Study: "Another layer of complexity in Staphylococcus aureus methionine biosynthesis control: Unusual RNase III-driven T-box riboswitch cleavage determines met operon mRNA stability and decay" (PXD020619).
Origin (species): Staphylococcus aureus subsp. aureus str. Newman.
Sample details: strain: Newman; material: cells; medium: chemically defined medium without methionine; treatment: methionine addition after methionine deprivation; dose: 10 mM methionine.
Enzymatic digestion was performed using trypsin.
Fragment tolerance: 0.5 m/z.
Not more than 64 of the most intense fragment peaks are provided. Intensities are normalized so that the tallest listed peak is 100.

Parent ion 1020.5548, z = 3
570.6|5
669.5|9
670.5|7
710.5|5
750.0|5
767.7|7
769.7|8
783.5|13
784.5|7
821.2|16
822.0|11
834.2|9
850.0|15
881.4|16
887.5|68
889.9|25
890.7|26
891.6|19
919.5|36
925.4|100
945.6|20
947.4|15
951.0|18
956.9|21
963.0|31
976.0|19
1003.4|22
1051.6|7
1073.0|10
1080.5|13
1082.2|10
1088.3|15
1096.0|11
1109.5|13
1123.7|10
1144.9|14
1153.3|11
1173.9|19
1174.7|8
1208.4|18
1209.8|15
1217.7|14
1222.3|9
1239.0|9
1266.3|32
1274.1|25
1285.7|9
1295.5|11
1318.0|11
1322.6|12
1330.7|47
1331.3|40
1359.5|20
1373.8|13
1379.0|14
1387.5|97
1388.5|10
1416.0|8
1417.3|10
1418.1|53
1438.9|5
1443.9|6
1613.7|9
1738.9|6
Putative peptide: no reliable match